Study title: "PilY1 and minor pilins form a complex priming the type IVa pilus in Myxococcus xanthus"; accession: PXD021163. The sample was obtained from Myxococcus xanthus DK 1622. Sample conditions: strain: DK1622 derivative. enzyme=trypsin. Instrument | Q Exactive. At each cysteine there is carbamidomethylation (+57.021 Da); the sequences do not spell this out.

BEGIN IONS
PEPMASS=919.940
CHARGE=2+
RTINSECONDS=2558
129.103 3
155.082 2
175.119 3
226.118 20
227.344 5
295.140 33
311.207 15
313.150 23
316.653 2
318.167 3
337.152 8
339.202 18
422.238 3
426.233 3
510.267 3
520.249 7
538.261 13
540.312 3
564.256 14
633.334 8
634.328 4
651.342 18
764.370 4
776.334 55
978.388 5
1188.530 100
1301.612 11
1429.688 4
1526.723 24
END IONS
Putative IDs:
* PSQPGAIPLSDPDTCQR | 99%
Molecular formula: C76H123N23O28S
Share of listed intensity explained: 86%
Bond coverage: 7 of 16
Measured neutral mass: 1837.865 Da
Order taken from the database: P1-Q3, P4-A6, P8-L9, S10-D11, P12-D13, T14-Q16
Matched peaks: 155.082 [int PG]; 175.119 [y(1)]; 226.118 [int QP]; 295.140 [b(3)-H2O]; 313.150 [b(3)]; 339.202 [int PGAI]; 510.267 [a(6)]; 520.249 [b(6)-H2O]; 538.261 [b(6)]; 564.256 [y(4)]; 633.334 [b(7)-H2O]; 651.342 [b(7)]; 776.334 [y(6)]; 978.388 [y(8)]; 1188.530 [y(10)]; 1301.612 [y(11)]; 1526.723 [y(14)]